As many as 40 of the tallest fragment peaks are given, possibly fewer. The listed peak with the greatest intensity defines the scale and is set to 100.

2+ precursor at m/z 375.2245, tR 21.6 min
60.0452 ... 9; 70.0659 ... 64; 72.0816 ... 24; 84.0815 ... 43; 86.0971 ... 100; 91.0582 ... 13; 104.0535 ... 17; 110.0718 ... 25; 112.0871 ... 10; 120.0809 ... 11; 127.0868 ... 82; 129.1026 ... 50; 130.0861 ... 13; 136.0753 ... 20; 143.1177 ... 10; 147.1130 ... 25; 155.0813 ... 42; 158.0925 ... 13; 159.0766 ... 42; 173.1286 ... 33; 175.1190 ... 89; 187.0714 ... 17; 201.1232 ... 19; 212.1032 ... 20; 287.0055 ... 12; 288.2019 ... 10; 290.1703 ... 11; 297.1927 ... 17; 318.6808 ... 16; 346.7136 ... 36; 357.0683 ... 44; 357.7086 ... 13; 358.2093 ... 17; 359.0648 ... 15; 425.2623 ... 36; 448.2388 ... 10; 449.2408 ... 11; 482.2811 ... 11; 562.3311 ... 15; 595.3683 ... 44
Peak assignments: 288.2019 y2 +RL | 425.2623 y3 +H | 482.2811 y4 +G | 595.3683 y5 +L | 155.0813 b2 +PG | 127.0868 a2 | 70.0659 imm(P) | 86.0971 imm(L/I) | 110.0718 imm(H) | 112.0871 imm(R-NH3)
Candidate peptides:
* PGLGHRL (prob. 0.45)
* PGGLLHR (prob. 0.10)
The evidence is split between these peptides.
Measured neutral mass: 748.434 Da

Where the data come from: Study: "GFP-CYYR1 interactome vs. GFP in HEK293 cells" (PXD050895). Sample species: Homo sapiens. Conditions of this sample: strain: HEK293; material: cell lysate; extract: GFP-Trap affinity pull-down. The peptides result from digestion with trypsin. The measurements used Q Exactive HF-X as the mass spectrometer and HCD for fragmentation.